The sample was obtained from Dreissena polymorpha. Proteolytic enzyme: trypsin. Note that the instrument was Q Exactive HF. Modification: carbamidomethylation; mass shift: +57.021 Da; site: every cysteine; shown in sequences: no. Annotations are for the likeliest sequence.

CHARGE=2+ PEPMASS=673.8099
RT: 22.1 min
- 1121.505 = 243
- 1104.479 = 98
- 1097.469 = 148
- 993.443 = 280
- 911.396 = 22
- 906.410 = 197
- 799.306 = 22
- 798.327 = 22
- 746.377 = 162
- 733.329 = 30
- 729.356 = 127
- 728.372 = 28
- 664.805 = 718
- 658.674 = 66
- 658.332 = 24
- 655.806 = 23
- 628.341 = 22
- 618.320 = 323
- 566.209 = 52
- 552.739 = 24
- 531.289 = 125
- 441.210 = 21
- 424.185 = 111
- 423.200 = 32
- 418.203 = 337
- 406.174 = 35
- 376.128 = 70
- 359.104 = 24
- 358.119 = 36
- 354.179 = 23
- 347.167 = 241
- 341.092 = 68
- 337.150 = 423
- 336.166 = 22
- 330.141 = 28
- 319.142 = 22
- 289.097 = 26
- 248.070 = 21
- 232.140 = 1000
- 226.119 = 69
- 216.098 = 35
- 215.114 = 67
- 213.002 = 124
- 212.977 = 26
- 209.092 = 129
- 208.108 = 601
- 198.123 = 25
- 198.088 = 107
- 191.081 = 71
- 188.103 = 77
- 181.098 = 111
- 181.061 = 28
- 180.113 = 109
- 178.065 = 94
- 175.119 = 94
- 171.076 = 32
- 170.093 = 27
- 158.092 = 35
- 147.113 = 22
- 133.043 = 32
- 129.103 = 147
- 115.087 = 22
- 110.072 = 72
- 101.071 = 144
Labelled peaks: a1+ at 101.07; immonium C(cam) at 133.04; y1-NH3+ at 158.09; y1+ at 175.12; int QS-CO at 188.10; int QS-H2O at 198.09; a2+ at 198.12; b2-H2O+ at 208.11; b2-NH3+ at 209.09; y2-NH3+ at 215.11; int QS at 216.10; b2+ at 226.12; y2+ at 232.14; int SC at 248.07; int CQ at 289.10; y3-NH3+ at 330.14; b3-H2O+ at 336.17; b3-NH3+ at 337.15; y3+ at 347.17; b3+ at 354.18; int QSC-H2O at 358.12; int QSC at 376.13; y4+ at 418.20; b4-H2O+ at 423.20; b4-NH3+ at 424.19; b4+ at 441.21; y5+ at 531.29; y10-NH3++ at 552.74; y6+ at 618.32; parent-H2O++ at 664.81; y7-H2O+ at 728.37; y7-NH3+ at 729.36; y7+ at 746.38; b7-H2O+ at 798.33; b7-NH3+ at 799.31; y8+ at 906.41; b8-H2O+ at 911.40; y9+ at 993.44; b10-H2O+ at 1097.47; y10-NH3+ at 1104.48; y10+ at 1121.51
First choice: QPQSCQSIAN(+0.98)GR
Probability correct: 0.99
Mods: deamidation on N10
Monoisotopic mass: 1345.6045 Da
Matched intensity: 84%
Bonds covered: 10 of 11
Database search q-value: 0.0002
Observed mass: 1345.605 Da
Stretches of unproven order: Q1-P2